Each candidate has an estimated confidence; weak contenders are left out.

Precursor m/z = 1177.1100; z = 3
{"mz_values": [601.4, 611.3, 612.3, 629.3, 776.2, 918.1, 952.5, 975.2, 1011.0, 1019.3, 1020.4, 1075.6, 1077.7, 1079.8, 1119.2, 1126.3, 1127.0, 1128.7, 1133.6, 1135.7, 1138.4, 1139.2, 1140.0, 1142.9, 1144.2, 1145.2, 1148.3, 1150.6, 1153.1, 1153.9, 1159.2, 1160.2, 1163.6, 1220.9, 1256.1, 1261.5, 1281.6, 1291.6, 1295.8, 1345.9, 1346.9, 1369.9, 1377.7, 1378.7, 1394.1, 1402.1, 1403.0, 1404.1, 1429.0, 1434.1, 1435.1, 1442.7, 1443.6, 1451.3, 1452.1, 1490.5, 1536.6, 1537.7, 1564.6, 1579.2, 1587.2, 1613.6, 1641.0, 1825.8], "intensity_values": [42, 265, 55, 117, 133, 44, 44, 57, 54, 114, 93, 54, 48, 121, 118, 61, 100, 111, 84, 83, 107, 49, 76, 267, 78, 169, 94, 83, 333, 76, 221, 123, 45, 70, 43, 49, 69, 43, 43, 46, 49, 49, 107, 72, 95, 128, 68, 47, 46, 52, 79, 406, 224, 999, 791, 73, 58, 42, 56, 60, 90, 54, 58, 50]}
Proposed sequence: GASAATGIPLES[+79.9663]DEDSNDNDNDLENENC[+57.0215]MHTN
Match confidence: 0.65
Could also be: GASAATGIPLESDEDS[+79.9663]NDNDNDLENENC[+57.0215]MHTN [0.20]
Localization is not certain.
Source protein: Ubiquitin carboxyl-terminal hydrolase 15 (Usp15, Q8R5H1); Protein's organism: Mus musculus; Measured neutral mass: 3528.308 Da
Interpreted peaks (best match):
y6: 776.2
y8: 1019.3
y9: 1148.3
y10: 1261.5
y12: 1490.5
y22 2+: 1345.9
y24 2+: 1451.3
b8: 629.3
b12: 1135.7
b24 2+: 1256.1
b26 2+: 1377.7
y24-H3PO4 2+: 1402.1
b8-H2O: 611.3
b23-H3PO4 2+: 1142.9
b8-H2O isotope: 612.3

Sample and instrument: Biological source: Mus musculus. Conditions of this sample: material: hippocampus; time: 9 months of age; extract: TiO2-enriched phosphopeptides. Proteins were cut into peptides with trypsin. Instrument: LTQ Orbitrap Elite, CID. MS2 resolution: low (0.5 m/z tolerance).